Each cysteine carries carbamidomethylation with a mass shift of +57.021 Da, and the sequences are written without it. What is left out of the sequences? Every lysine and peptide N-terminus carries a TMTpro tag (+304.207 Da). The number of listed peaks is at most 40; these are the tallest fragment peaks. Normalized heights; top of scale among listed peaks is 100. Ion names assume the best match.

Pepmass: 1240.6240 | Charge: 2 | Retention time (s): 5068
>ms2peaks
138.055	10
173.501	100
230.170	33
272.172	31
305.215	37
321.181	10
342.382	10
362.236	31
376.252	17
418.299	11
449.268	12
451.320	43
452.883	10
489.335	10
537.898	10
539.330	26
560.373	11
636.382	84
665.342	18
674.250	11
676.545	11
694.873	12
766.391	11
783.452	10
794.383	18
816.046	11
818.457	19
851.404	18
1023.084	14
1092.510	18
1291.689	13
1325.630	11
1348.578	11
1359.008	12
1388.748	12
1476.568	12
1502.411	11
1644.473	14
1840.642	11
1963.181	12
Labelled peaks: 272.172: y2, 539.330: y5, 636.382: y6, 783.452: y7, 1291.689: y12, 1388.748: y13, 694.873: y13++, 362.236: b1, 449.268: b2, 665.342: b4, 794.383: b5, 851.404: b6, 1092.510: b9, 1325.630: b12-H2O, 766.391: a5, 305.215: tag ion
Top hit: GSSEEGPSGPPGPWAFPPAVPR
ID confidence: 99%
Mass error: -4.9 ppm | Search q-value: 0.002 | Protein's organism: Rattus norvegicus | Residues the ladder does not order: S3-E4, P7-G9, P11-A15, P18-V20, P21-R22

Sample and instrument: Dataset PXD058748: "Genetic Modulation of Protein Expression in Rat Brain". Origin (species): Rattus norvegicus. Experimental condition: material: whole brain. Proteins were proteolysed with trypsin. Acquired on Orbitrap Fusion with HCD.